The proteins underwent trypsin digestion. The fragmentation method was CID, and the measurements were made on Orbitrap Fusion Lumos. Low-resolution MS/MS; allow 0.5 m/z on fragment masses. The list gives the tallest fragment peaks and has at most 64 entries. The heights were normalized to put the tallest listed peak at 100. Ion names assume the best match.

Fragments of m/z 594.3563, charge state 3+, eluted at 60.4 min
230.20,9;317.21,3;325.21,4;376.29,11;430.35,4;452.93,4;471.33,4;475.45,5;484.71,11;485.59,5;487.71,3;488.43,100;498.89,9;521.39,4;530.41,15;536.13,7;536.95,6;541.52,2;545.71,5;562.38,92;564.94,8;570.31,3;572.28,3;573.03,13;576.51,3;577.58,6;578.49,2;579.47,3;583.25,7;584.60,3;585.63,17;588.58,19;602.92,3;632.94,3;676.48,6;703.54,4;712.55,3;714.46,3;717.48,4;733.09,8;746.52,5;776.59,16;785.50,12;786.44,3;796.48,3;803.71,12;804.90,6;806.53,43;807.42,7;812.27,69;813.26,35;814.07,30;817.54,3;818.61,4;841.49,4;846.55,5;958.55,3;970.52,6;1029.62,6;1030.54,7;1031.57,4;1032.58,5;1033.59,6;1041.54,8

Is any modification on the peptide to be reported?
Yes, it carries a TMT 6/10/11-plex tag on the N-terminus, a TMT 6/10/11-plex tag on K9 and a TMT 6/10/11-plex tag on K10.

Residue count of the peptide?
Number of residues: 10.

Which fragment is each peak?
  317.21 b1
  376.29 y1
  430.35 b2
  488.43 y5++
  577.58 b3
  578.49 b3 M+1
  588.58 prec-H2O+++
  602.92 y7++
  676.48 y8++
  703.54 b9++
  733.09 y9++
  806.53 b5
  807.42 b5 M+1

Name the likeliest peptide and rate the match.
[+229.1629]-SLFNDAGNK[+229.1629]K[+229.1629]
Est. probability: 99%